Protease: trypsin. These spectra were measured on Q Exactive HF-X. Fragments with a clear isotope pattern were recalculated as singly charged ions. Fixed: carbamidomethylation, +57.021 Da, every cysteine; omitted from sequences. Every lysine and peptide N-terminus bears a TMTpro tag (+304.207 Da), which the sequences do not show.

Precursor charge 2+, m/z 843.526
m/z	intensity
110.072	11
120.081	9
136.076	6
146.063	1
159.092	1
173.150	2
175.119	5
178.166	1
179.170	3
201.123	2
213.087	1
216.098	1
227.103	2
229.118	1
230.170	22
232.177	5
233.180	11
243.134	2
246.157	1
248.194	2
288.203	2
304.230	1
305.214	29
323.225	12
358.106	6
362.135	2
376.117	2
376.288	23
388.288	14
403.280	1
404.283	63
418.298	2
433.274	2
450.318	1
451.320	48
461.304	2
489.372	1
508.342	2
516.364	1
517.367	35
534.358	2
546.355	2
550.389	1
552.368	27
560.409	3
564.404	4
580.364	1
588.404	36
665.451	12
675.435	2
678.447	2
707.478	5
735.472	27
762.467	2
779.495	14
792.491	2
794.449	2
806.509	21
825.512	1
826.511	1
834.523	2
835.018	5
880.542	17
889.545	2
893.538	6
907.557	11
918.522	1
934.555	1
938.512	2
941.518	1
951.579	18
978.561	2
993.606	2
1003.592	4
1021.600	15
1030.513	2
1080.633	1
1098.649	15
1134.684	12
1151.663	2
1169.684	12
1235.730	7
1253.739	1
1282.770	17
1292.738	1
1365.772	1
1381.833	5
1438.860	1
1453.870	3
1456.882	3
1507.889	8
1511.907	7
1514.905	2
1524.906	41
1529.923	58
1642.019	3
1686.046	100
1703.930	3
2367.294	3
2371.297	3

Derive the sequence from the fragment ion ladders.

The neutral mass calculated from the precursor m/z 843.526 and charge 2+ is 1685.037 Da.

y ladder as read from the C-terminus, with water plus a proton (19.018) as the base:
y1 451.320: +432.302 = K(+304.21)
y2 552.368: +101.048 = T
y3 665.451: +113.083 = L/I
y4 779.495: +114.044 = N
y5 880.542: +101.047 = T
y6 951.579: +71.037 = A
y7 1098.649: +147.070 = F
y8 1169.684: +71.035 = A
y9 1282.770: +113.086 = L/I
From the last y ion to the whole peptide (MH+): 403.27 = V with the terminal +304.21

The b ladder begins at 1.007 (a proton) and is read from the N-terminus:
b1 404.283: +403.276 = V with the terminal +304.21
b2 517.367: +113.084 = L/I
b3 588.404: +71.037 = A
b4 735.472: +147.068 = F
b5 806.509: +71.037 = A
b6 907.557: +101.048 = T
b7 1021.600: +114.043 = N
b8 1134.684: +113.084 = L/I
b9 1235.730: +101.046 = T
Step from the final b ion to the whole peptide (MH+ - H2O): 432.30 = K(+304.21)

Peptide matched to the spectrum: VLAFATNLTK, computed mass 1685.037 Da. The steps do not tell L from I, so the letters chosen there are not shown by the ladders.

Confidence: 99%
Matched peaks:
  1686.046 precursor
  404.283 b1
  451.320 y1
  588.404 b3
  517.367 b2
  305.214 whole tag
  552.368 y2
  735.472 b4
  376.288 a1
  806.509 b5
  951.579 y6
  880.542 y5
  1282.770 y9
  1098.649 y7
  1021.600 b7
  779.495 y4
  1134.684 b8
  1169.684 y8
  665.451 y3
  907.557 b6
  120.081 Imm-F
  1235.730 b9
  835.018 precursor-NH3²⁺
  707.478 a4
  1003.592 b7-H2O
  560.409 a3
  834.523 precursor-H2O²⁺
  889.545 b6-H2O
  534.358 y2-H2O
  993.606 a7
  762.467 y4-NH3
  1080.633 y7-H2O
  489.372 a2
  934.555 y6-NH3
  216.098 int. TN